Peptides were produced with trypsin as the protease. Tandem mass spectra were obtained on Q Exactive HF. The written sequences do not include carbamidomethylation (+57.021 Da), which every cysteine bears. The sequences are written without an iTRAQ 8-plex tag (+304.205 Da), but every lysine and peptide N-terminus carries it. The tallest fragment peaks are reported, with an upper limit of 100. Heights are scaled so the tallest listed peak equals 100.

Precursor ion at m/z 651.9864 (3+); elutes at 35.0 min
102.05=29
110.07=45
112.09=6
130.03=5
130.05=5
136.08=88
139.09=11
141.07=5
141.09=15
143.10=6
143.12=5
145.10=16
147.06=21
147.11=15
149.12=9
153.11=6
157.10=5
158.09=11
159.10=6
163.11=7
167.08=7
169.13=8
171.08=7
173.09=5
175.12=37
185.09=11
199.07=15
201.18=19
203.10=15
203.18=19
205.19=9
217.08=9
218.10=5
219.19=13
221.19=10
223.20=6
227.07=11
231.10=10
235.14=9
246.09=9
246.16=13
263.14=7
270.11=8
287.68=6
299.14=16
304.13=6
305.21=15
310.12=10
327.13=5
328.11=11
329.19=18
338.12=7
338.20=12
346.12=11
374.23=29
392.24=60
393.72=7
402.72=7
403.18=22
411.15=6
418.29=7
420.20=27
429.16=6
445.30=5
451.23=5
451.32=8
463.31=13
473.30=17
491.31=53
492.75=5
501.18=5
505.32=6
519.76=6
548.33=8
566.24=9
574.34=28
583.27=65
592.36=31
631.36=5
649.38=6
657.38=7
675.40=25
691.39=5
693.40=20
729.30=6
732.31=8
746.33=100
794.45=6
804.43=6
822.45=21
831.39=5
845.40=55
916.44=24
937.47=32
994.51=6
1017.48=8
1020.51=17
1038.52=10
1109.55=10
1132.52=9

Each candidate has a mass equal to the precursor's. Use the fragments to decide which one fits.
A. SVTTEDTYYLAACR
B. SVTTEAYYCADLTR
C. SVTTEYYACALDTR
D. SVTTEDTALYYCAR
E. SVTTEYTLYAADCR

Candidate D: SVTTEDTALYYCAR. Looking at matched b and y ions, we get 11 for A, 7 for B, 7 for C, 15 for D and 7 for E.

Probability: 0.99
Peak annotations:
* 102.05 = immonium E
* 112.09 = immonium R-17
* 136.08 = immonium Y
* 158.09 = y1-17
* 175.12 = y1
* 246.16 = y2
* 328.11 = internal TED-18
* 346.12 = internal TED
* 392.24 = b1
* 463.31 = a2
* 473.30 = b2-18
* 491.31 = b2
* 574.34 = b3-18
* 592.36 = b3
* 675.40 = b4-18
* 693.40 = b4
* 732.31 = y5
* 794.45 = a5
* 804.43 = b5-18
* 822.45 = b5
* 845.40 = y6
* 916.44 = y7
* 937.47 = b6
* 1017.48 = y8
* 1020.51 = b7-18
* 1038.52 = b7
* 1109.55 = b8
* 1132.52 = y9